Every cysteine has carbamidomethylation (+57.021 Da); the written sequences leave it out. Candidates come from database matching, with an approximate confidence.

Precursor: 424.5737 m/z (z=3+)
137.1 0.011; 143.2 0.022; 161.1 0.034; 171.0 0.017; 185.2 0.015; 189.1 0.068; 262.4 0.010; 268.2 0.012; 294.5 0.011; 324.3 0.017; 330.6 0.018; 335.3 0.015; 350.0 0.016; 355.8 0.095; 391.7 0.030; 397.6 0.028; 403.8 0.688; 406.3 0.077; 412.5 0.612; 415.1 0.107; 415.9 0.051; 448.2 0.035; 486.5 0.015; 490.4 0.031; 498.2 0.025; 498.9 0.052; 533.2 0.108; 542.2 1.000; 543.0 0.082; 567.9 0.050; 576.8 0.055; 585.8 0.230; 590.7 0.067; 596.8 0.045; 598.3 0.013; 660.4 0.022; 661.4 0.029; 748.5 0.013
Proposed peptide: TSSTLIAYNK(+8)R(+10) (0.99)
Modifications: a heavy SILAC label on K10 and a heavy SILAC label on R11 | Chemical formula: C42[13C]12H92N10[15N]6O18 | Monoisotopic mass: 1270.7000 Da | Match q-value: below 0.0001 | Residues whose order the peaks leave open: I6-R11
Peak assignments: 391.7 -> y6^2+, 448.2 -> y7^2+, 498.9 -> y8^2+, 542.2 -> y9^2+, 585.8 -> y10^2+, 189.1 -> b2

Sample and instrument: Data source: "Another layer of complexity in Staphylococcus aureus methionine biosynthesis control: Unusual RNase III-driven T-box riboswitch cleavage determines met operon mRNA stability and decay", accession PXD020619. The biological material was derived from Staphylococcus aureus subsp. aureus str. Newman. Sample details: strain: Newman; material: cells; medium: chemically defined medium without methionine; treatment: methionine addition after methionine deprivation; dose: 10 mM methionine. Digested with trypsin. Expect fragment mass errors of up to 0.5 m/z.